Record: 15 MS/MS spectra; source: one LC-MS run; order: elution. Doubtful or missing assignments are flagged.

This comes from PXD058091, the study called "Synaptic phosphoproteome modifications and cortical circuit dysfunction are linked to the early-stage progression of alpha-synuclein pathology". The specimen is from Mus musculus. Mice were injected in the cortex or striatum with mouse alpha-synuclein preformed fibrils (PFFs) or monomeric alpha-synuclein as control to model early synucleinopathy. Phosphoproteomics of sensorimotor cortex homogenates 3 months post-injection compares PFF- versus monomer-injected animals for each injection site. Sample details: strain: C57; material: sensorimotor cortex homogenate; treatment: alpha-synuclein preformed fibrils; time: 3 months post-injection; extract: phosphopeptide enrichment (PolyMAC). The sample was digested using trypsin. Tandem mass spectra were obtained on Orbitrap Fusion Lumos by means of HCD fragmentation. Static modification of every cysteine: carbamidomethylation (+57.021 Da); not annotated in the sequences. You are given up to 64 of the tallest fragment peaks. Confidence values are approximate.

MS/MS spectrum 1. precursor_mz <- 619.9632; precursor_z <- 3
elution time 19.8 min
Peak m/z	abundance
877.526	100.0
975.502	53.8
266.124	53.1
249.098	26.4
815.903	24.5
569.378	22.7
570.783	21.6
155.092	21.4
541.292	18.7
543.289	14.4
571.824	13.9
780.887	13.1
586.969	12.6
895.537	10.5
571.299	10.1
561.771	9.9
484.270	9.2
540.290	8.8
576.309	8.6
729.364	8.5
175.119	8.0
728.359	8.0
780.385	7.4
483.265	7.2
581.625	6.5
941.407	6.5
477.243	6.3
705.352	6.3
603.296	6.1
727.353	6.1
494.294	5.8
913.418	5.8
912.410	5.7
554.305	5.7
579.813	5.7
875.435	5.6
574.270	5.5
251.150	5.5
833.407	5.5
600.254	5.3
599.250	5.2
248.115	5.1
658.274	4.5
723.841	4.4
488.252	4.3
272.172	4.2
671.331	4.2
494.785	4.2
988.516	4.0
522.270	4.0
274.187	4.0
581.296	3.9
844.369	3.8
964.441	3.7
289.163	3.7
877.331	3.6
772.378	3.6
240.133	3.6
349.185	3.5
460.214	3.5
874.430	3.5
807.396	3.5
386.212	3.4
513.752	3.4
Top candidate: KALS(+79.97)RQEMQEVQSSR via the M+1 peak
How sure: 0.90
Bond coverage: 7 of 14
Annotated peaks:
m/z 175.119: y1
m/z 349.185: y3
m/z 460.214: y4-NH3
m/z 477.243: y4
m/z 576.309: y5
m/z 586.969: p-H3PO4^3
m/z 705.352: y6
m/z 723.841: y12-H3PO4^2
m/z 780.385: y13-H3PO4^2
m/z 780.887: y13-H3PO4^2+i
m/z 815.903: y14-H3PO4^2
m/z 833.407: y7
m/z 964.441: y8

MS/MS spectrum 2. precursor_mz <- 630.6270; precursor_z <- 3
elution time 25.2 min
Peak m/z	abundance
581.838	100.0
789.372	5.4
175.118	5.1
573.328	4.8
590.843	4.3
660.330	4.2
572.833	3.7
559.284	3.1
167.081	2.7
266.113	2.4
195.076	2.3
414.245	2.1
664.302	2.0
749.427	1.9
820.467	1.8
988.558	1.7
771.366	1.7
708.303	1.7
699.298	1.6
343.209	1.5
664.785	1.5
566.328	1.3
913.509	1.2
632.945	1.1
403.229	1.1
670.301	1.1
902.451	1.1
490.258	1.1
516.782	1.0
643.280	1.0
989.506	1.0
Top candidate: QEGFS(+79.97)DRIVLCTLDR via the M+1 peak
How sure: 0.60
Annotated peaks:
m/z 175.118: y1
m/z 403.229: y3
m/z 573.328: y9^2
m/z 664.302: y5

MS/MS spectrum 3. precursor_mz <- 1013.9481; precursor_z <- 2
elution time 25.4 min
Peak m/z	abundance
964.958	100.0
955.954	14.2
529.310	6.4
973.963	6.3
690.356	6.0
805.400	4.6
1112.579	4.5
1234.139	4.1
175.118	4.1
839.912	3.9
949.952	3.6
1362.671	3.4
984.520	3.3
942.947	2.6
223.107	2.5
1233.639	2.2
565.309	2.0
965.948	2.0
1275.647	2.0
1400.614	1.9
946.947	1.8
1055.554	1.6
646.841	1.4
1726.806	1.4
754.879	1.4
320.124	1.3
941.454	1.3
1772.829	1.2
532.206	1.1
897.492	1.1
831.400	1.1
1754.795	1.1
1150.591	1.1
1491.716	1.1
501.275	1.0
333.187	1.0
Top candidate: SYS(+79.97)TESYGASQTRPVSAR
How sure: 0.95
Precursor mass error: +1.2 ppm
Bond coverage: 9 of 17
Annotated peaks:
m/z 175.118: y1
m/z 223.107: a2
m/z 320.124: b3-H3PO4
m/z 333.187: y3
m/z 501.275: y9^2
m/z 529.310: y5
m/z 565.309: y11^2
m/z 646.841: y12^2
m/z 690.356: y13^2
m/z 754.879: y14^2
m/z 805.400: y15^2
m/z 839.912: y16-H3PO4^2
m/z 897.492: y8-NH3
m/z 964.958: p-H3PO4^2
m/z 984.520: y9-NH3
m/z 1055.554: y10-NH3
m/z 1112.579: y11-NH3
m/z 1275.647: y12-NH3
m/z 1362.671: y13-NH3
m/z 1400.614: b13-H3PO4
m/z 1491.716: y14-NH3
m/z 1754.795: b17-H3PO4

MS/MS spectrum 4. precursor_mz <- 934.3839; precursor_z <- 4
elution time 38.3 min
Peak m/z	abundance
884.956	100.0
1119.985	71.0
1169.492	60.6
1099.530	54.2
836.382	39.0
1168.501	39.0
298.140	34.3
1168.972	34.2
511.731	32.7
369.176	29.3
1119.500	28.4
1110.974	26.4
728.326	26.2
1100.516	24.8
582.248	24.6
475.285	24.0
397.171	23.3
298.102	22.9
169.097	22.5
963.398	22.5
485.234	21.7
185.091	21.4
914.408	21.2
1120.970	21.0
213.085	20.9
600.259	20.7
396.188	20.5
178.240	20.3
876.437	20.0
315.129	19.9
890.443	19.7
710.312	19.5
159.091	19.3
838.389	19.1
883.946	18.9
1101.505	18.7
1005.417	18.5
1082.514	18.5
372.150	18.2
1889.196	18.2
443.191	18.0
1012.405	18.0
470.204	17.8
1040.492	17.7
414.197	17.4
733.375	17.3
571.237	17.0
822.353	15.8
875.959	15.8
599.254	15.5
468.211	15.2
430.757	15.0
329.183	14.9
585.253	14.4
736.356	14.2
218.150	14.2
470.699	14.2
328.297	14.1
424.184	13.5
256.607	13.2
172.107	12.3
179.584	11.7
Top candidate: QADVADQQT(+79.97)TELPAEN(+0.98)GETENQSPAS(+79.97)EEEKEAK
How sure: 0.50
Alternative assignments: QADVADQQT(+79.97)TELPAENGETEN(+0.98)QSPAS(+79.97)EEEKEAK (prob. 0.10); QADVADQQTTELPAENGETENQS(+79.97)PAS(+79.97)EEEKEAK via the M+1 peak (prob. 0.10); QADVADQQT(+79.97)TELPAENGETENQSPAS(+79.97)EEEKEAK via the M+1 peak (prob. 0.05)
Annotated peaks (first sequence):
m/z 172.107: a2
m/z 218.150: y2
m/z 298.102: b3-NH3
m/z 298.140: internal PAE
m/z 315.129: b3
m/z 329.183: y3-H2O
m/z 372.150: internal DQQ
m/z 396.188: b4-H2O
m/z 397.171: b4-NH3
m/z 414.197: b4
m/z 443.191: internal ADQQ
m/z 468.211: b5-NH3
m/z 475.285: y4
m/z 485.234: b5
m/z 582.248: b6-H2O
m/z 599.254: y10^2
m/z 600.259: b6
m/z 710.312: b7-H2O
m/z 728.326: b7
m/z 733.375: y6
m/z 963.398: y17-NH3^2
m/z 1099.530: y10-H3PO4
m/z 1168.972: y21-H2O^2
m/z 1169.492: b11-H3PO4

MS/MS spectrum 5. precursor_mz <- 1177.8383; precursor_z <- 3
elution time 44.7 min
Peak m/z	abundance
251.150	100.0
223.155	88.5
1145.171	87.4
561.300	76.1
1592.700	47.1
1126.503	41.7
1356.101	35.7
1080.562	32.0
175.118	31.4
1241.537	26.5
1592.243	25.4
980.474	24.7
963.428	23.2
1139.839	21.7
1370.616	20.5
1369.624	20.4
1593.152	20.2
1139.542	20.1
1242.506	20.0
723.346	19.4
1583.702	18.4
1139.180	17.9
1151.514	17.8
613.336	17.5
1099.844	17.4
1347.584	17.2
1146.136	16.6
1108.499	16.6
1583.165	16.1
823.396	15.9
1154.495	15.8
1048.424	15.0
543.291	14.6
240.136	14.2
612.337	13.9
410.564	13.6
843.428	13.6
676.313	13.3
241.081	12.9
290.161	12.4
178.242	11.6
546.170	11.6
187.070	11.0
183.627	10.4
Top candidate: HLTQQDTRPAEQS(+79.97)LDMDDKDYSEADGLSER via the M+1 peak
How sure: 0.40
Alternative assignments: HLTQQDTRPAEQ(+0.98)S(+79.97)LDMDDKDYSEADGLSER (prob. 0.35); HLTQQDT(+79.97)RPAEQSLDMDDKDYSEADGLSER via the M+1 peak (prob. 0.10)
Annotated peaks (first sequence):
m/z 175.118: y1
m/z 187.070: internal AD
m/z 223.155: a2
m/z 251.150: b2
m/z 543.291: y5-H2O
m/z 561.300: y5
m/z 676.313: y6
m/z 723.346: b6
m/z 963.428: y9
m/z 980.474: b8
m/z 1108.499: y10-H2O
m/z 1126.503: y10
m/z 1241.537: y11
m/z 1369.624: y12
m/z 1370.616: y12+i

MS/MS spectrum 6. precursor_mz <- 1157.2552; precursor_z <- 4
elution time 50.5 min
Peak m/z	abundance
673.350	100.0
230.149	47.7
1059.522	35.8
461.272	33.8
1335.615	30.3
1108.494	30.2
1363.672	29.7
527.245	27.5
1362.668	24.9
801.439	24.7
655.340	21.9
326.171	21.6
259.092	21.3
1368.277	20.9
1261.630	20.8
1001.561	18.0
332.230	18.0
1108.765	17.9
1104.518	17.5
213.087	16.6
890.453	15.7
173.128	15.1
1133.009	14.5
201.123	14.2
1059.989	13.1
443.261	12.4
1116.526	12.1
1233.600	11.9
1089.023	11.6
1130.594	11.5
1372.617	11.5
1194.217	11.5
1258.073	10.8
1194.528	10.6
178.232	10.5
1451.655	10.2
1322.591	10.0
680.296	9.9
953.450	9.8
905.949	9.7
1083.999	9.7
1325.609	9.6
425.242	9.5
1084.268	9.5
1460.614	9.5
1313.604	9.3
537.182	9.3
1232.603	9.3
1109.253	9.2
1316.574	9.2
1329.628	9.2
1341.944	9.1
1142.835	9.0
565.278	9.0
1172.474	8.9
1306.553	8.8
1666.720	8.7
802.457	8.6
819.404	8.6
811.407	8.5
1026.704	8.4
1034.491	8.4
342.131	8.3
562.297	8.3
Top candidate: VTKPDLVHQEAVDKEES(+79.97)YES(+79.97)SGEHES(+79.97)LTMESLKPDEGKK
How sure: 0.15
Alternative assignments: VTKPDLVHQEAVDKEES(+79.97)YESS(+79.97)GEHES(+79.97)LTMESLKPDEGKK (prob. 0.15); VTKPDLVHQEAVDKEESYES(+79.97)S(+79.97)GEHES(+79.97)LTMESLKPDEGKK (prob. 0.10); VTKPDLVHQEAVDKEES(+79.97)Y(+79.97)ESSGEHES(+79.97)LTMESLKPDEGKK (prob. 0.10)
Too few site-determining ions to place the modification firmly.
Annotated peaks (first sequence):
m/z 173.128: a2
m/z 201.123: b2
m/z 326.171: internal PDL
m/z 332.230: y3
m/z 342.131: internal PDE
m/z 443.261: y4-H2O
m/z 461.272: y4
m/z 527.245: internal PDEGK
m/z 562.297: internal PDLVH
m/z 655.340: y6-H2O
m/z 673.350: y6
m/z 801.439: y7
m/z 905.949: y16-H3PO4^2
m/z 1001.561: y9
m/z 1130.594: y10
m/z 1261.630: y11
m/z 1362.668: y12
m/z 1363.672: y12+i

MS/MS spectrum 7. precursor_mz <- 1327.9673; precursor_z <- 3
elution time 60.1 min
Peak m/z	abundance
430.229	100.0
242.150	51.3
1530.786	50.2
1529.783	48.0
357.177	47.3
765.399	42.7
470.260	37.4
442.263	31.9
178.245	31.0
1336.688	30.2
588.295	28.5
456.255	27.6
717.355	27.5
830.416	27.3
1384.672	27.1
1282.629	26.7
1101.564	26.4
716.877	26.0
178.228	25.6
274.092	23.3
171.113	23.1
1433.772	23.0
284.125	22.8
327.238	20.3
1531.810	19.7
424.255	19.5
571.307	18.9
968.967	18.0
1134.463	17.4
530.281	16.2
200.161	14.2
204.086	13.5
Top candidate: IGALDLTNSSSSSSPTTTTHS(+79.97)PAASPPPHTAVLESAPADK via the M+1 peak
How sure: 0.20
Alternative assignments: IGALDLTNSSSSSS(+79.97)PTTTTHSPAASPPPHTAVLESAPADK via the M+1 peak (prob. 0.20); IGALDLTNSSSSSSPTTTTHSPAAS(+79.97)PPPHTAVLESAPADK via the M+1 peak (prob. 0.15)
Too few site-determining ions to place the modification firmly.
Annotated peaks (first sequence):
m/z 171.113: b2
m/z 242.150: b3
m/z 284.125: internal PAD
m/z 357.177: internal GALD
m/z 430.229: y4
m/z 442.263: a5
m/z 470.260: b5
m/z 588.295: y6
m/z 716.877: y14^2
m/z 717.355: y7
m/z 765.399: y15^2
m/z 830.416: y8
m/z 1101.564: y11
m/z 1282.629: y25^2
m/z 1529.783: y15
m/z 1530.786: y15+i

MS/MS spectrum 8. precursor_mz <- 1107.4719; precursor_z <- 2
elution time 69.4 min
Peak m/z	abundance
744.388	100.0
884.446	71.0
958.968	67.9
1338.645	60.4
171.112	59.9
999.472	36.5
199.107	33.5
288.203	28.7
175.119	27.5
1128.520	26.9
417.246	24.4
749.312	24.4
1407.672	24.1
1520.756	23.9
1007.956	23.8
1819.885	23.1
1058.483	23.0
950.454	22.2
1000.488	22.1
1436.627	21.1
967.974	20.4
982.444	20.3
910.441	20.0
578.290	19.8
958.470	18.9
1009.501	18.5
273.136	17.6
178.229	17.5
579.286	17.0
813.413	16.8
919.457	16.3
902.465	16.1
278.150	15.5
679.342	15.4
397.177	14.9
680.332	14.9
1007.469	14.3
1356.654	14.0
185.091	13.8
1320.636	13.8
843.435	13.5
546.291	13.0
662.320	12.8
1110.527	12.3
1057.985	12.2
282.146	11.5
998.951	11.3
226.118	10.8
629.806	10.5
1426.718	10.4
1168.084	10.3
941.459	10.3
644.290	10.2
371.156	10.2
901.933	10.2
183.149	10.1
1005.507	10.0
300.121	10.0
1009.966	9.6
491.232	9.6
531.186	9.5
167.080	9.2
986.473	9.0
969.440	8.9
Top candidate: TPPSNLS(+79.97)PIEDAS(+79.97)PTEELR via the M+1 peak
How sure: 0.90
Alternative assignments: TPPS(+79.97)NLSPIEDAS(+79.97)PTEELR via the M+1 peak (prob. 0.05)
Too few site-determining ions to place the modification firmly.
Bond coverage: 7 of 18
Annotated peaks (first sequence):
m/z 167.080: internal PS-H2O
m/z 171.112: a2
m/z 175.119: y1
m/z 185.091: internal PS
m/z 199.107: b2
m/z 278.150: b3-H2O
m/z 282.146: internal PPS
m/z 288.203: y2
m/z 417.246: y3
m/z 546.291: y4
m/z 679.342: b7-H3PO4
m/z 744.388: y6
m/z 813.413: y7-H3PO4
m/z 884.446: y8-H3PO4
m/z 969.440: b9-H2O
m/z 999.472: y9-H3PO4
m/z 1007.469: y18-H3PO4^2
m/z 1057.985: p-H3PO4^2
m/z 1058.483: p-H3PO4^2+i
m/z 1128.520: y10-H3PO4
m/z 1338.645: y12-H3PO4
m/z 1436.627: y12

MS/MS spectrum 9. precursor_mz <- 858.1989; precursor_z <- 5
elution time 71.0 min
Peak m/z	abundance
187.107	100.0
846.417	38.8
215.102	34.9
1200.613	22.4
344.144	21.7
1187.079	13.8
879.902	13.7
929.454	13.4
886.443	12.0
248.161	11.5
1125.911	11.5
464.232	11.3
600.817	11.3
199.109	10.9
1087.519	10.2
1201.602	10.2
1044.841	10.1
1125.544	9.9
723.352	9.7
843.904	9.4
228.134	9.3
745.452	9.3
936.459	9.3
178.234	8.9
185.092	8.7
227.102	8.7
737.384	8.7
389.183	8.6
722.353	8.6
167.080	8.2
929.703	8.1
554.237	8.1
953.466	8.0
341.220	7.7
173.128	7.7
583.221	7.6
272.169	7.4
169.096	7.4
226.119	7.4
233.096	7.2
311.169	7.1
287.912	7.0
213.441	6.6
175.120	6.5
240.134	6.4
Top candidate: DVEMGNS(+79.97)VIEENEMKKPYQLIAQDN(+0.98)EPEKPVADSETK via the M+1 peak
How sure: 0.40
Alternative assignments: DVEMGNS(+79.97)VIEENEMKKPYQLIAQ(+0.98)DNEPEKPVADSETK via the M+1 peak (prob. 0.40)
Annotated peaks (first sequence):
m/z 187.107: a2
m/z 199.109: internal EP-CO
m/z 215.102: b2
m/z 227.102: internal EP
m/z 248.161: y2
m/z 344.144: b3
m/z 389.183: internal EMK
m/z 464.232: y4
m/z 600.817: y11^2
m/z 846.417: y8
m/z 879.902: y16^2
m/z 936.459: y17^2
m/z 1044.841: y27^3
m/z 1125.544: y29^3
m/z 1187.079: y21^2
m/z 1200.613: y11

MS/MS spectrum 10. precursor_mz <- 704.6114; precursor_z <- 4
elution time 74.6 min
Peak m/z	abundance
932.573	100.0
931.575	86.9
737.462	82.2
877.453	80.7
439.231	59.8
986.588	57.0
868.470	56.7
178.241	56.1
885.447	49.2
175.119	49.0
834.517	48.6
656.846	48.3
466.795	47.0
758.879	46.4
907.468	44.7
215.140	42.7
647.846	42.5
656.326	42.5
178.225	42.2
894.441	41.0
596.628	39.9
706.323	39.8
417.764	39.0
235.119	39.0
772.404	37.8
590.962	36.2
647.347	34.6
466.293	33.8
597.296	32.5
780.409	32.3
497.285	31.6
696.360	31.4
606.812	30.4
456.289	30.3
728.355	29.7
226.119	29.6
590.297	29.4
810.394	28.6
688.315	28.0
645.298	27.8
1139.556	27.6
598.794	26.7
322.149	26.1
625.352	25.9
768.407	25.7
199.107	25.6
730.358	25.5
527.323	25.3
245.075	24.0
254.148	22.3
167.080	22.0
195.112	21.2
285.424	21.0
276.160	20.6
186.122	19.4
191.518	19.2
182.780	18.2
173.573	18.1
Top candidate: PGVGDVSRPFSPPIHSSS(+79.97)PPPIAPLAR
How sure: 0.40
Alternative assignments: PGVGDVSRPFS(+79.97)PPIHSSSPPPIAPLAR (prob. 0.25); PGVGDVSRPFSPPIHS(+79.97)SSPPPIAPLAR (prob. 0.10); PGVGDVSRPFSPPIHSS(+79.97)SPPPIAPLAR (prob. 0.10)
Too few site-determining ions to place the modification firmly.
Annotated peaks (first sequence):
m/z 175.119: y1
m/z 254.148: b3
m/z 417.764: y8^2
m/z 456.289: y4
m/z 466.293: y9^2
m/z 527.323: y5
m/z 590.297: b12-NH3^2
m/z 737.462: y7
m/z 768.407: b8
m/z 772.404: b15^2
m/z 834.517: y8
m/z 931.575: y9
m/z 932.573: y9+i

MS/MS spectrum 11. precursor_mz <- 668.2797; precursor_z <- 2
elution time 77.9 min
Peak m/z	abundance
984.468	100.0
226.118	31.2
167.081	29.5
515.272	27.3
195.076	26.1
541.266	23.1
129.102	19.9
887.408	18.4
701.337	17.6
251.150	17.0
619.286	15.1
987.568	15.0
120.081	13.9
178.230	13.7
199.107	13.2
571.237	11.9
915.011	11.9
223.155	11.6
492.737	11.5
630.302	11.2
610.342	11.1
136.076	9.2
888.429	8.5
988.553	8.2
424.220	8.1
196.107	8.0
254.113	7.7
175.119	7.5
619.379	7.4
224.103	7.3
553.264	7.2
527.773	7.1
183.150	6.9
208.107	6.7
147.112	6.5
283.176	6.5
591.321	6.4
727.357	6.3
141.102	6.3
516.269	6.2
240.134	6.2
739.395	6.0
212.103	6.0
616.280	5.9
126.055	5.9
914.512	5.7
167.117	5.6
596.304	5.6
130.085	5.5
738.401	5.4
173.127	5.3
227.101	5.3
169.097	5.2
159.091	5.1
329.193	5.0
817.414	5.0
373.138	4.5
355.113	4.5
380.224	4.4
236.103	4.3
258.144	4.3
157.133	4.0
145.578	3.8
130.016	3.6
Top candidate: SS(+79.97)PPWADWGPR
How sure: 0.80
Alternative assignments: S(+79.97)SPPWADWGPR (prob. 0.20)
Too few site-determining ions to place the modification firmly.
Annotated peaks (first sequence):
m/z 159.091: immonium W
m/z 175.119: y1
m/z 254.113: b3-H3PO4
m/z 329.193: y3
m/z 492.737: y8^2
m/z 515.272: y4
m/z 541.266: y9^2
m/z 619.286: p-H3PO4^2
m/z 630.302: y5
m/z 701.337: y6
m/z 887.408: y7
m/z 984.468: y8

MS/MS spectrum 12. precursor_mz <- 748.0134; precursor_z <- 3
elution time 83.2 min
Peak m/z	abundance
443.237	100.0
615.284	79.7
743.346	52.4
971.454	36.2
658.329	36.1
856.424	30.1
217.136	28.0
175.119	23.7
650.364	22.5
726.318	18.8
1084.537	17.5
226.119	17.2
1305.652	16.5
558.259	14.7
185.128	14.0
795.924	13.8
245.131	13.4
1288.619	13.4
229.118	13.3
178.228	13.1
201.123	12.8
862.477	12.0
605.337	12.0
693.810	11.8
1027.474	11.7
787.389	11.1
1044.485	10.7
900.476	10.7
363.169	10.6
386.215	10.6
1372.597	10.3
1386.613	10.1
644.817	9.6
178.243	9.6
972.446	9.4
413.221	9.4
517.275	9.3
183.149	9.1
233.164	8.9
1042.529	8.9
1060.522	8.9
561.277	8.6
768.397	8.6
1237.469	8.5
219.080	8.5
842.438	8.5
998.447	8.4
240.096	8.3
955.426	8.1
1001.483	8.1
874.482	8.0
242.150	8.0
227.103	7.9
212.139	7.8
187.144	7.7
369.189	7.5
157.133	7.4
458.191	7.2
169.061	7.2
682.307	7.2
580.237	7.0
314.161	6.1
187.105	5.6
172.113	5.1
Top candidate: MLS(+79.97)VN(+0.98)KSVSMLDLQGDGPGGR
How sure: 0.90
Precursor mass error: +0.6 ppm
Bond coverage: 10 of 20
Annotated peaks:
m/z 175.119: y1
m/z 201.123: internal LD-CO
m/z 217.136: a2
m/z 219.080: internal SM
m/z 229.118: internal LD
m/z 242.150: internal LQ
m/z 245.131: b2
m/z 363.169: y8-H2O^2
m/z 369.189: y4-NH3
m/z 386.215: y4
m/z 413.221: b4-H3PO4
m/z 443.237: y5
m/z 558.259: y6
m/z 615.284: y7
m/z 644.817: b12-H3PO4^2
m/z 693.810: b12^2
m/z 726.318: y8-NH3
m/z 743.346: y8
m/z 842.438: b8-H3PO4
m/z 856.424: y9
m/z 971.454: y10
m/z 1060.522: b10-H3PO4
m/z 1084.537: y11
m/z 1288.619: b12-H3PO4
m/z 1386.613: b12

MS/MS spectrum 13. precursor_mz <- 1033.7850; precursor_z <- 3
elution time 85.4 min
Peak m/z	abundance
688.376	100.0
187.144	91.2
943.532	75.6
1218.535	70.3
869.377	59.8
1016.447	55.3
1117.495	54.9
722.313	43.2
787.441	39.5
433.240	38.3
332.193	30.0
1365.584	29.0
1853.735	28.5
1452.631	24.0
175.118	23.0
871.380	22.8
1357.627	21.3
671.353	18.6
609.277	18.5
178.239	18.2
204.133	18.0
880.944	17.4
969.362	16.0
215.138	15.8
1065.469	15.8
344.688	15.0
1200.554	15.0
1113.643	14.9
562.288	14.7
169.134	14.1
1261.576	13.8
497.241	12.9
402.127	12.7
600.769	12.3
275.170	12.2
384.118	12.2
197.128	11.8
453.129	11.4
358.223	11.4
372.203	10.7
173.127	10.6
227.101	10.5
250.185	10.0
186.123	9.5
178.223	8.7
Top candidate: SQRIS(+79.97)DSDIS(+79.97)DYEVDDGIGVVPPVGYR via the M+1 peak
How sure: 0.30
Alternative assignments: SQRISDS(+79.97)DIS(+79.97)DYEVDDGIGVVPPVGYR via the M+1 peak (prob. 0.20); SQRIS(+79.97)DSDISDY(+79.97)EVDDGIGVVPPVGYR via the M+1 peak (prob. 0.15); S(+79.97)QRISDSDIS(+79.97)DYEVDDGIGVVPPVGYR via the M+1 peak (prob. 0.10)
Too few site-determining ions to place the modification firmly.
Annotated peaks (first sequence):
m/z 175.118: y1
m/z 344.688: y6^2
m/z 372.203: b3
m/z 671.353: y6-NH3
m/z 688.376: y6
m/z 787.441: y7
m/z 871.380: b8-H3PO4
m/z 943.532: y9
m/z 969.362: b8
m/z 1113.643: y11

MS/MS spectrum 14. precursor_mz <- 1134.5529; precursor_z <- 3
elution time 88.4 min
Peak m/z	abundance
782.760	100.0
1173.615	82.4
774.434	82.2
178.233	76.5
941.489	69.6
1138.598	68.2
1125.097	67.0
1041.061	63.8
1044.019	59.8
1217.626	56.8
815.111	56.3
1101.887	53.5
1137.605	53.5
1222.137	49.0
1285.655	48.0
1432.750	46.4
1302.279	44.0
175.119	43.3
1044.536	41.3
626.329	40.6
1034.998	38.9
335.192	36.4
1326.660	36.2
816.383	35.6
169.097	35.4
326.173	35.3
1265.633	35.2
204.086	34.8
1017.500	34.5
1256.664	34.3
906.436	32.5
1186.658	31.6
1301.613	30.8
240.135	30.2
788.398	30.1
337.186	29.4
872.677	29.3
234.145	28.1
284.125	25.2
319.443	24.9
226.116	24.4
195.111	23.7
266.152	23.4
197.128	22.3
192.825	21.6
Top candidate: VSEGPRPFAPVFFQS(+79.97)DDKVSLQDPSALATSK via the M+1 peak
How sure: 0.40
Alternative assignments: VSEGPRPFAPVFFQ(+0.98)S(+79.97)DDKVSLQDPSALATSK (prob. 0.10); VSEGPRPFAPVFFQSDDKVS(+79.97)LQDPSALATSK via the M+1 peak (prob. 0.10)
Annotated peaks (first sequence):
m/z 169.097: b2-H2O
m/z 234.145: y2
m/z 284.125: internal EGP
m/z 335.192: y3
m/z 626.329: b6
m/z 774.434: y8
m/z 941.489: b9
m/z 1137.605: b11
m/z 1217.626: y12

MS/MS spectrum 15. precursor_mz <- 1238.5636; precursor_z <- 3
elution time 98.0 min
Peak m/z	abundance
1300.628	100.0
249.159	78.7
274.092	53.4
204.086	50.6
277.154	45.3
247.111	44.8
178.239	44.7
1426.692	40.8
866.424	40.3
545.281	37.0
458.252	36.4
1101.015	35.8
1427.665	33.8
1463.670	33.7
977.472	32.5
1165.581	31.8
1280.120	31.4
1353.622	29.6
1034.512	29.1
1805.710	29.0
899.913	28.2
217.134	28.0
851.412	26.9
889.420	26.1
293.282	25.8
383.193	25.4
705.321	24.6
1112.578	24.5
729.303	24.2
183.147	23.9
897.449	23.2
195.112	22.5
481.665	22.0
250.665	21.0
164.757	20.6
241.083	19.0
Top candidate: LYTTDQSTFDILQDLEFSAGS(+79.97)PGKETNESPWR via the M+1 peak
How sure: 0.55
Annotated peaks:
m/z 249.159: a2
m/z 277.154: b2
m/z 458.252: y3
m/z 545.281: y4
m/z 705.321: b6-NH3
m/z 889.420: y7
m/z 1300.628: y11
m/z 1426.692: y13-H3PO4